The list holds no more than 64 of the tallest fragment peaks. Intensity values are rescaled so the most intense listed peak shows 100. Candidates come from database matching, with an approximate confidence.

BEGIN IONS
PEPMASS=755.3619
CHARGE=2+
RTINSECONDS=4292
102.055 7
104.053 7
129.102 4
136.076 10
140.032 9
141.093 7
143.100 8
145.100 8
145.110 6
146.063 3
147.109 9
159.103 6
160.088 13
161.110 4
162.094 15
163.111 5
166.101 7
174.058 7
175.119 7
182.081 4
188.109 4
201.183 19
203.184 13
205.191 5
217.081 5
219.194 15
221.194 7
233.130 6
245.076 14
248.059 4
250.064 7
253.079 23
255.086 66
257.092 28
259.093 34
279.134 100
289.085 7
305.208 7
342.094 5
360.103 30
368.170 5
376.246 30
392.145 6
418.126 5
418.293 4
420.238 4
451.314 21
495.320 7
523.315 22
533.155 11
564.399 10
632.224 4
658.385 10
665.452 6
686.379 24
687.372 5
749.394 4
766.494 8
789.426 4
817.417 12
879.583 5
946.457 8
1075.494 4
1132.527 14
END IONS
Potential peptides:
* [iTRAQ8plex]-AFYMEEGVPY (99%)
Modifications: an iTRAQ 8-plex tag on the N-terminus | Error: -4.7 ppm | Protein's organism: Homo sapiens | Measured neutral mass: 1508.709 Da
Fragment ions: imm E (102.06), imm M (104.05), imm Y (136.08), y1 (182.08), y2 (279.13), intact tag (305.21), b1 (376.25), a2 (495.32), b2 (523.32), a3 (658.39), b3 (686.38), a4 (789.43), b4 (817.42), b5 (946.46), b6 (1075.49), b7 (1132.53)

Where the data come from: Sample from Homo sapiens. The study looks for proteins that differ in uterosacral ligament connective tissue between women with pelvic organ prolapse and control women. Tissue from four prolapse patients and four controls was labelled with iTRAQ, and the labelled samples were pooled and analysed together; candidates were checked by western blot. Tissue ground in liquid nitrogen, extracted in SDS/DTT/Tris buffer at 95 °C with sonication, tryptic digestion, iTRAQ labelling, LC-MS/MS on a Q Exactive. Sample conditions: material: uterosacral ligament connective tissue. Digested with trypsin. Measured on Q Exactive.